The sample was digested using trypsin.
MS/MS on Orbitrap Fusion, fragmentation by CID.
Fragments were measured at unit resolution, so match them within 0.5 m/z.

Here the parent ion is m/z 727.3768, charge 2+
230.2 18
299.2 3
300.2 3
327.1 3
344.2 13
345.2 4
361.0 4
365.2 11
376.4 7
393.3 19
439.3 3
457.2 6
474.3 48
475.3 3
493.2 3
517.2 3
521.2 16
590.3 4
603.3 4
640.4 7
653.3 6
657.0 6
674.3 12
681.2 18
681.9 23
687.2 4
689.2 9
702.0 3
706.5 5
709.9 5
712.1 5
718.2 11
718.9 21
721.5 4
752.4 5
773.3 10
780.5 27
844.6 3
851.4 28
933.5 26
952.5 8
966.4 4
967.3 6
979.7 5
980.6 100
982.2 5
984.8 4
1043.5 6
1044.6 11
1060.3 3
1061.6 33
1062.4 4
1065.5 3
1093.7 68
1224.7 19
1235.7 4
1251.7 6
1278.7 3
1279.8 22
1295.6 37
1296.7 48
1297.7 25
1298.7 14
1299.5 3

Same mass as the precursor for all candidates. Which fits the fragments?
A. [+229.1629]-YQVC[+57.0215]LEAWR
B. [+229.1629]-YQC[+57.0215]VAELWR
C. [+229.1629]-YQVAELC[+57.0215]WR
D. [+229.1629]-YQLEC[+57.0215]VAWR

B = [+229.1629]-YQC[+57.0215]VAELWR.

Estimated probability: 99%
Ions assigned:
* 344.2 = y2-NH3
* 361.0 = y2
* 365.2 = a1
* 393.3 = b1
* 474.3 = y3
* 475.3 = y3 13C
* 493.2 = a2
* 521.2 = b2
* 603.3 = y4
* 653.3 = a3
* 674.3 = y5
* 681.2 = b3
* 718.2 = p-H2O 2+
* 773.3 = y6
* 780.5 = b4
* 851.4 = b5
* 933.5 = y7
* 952.5 = a6
* 980.6 = b6
* 1043.5 = y8-H2O
* 1044.6 = y8-NH3
* 1061.6 = y8
* 1062.4 = y8 13C
* 1093.7 = b7
* 1251.7 = a8
* 1279.8 = b8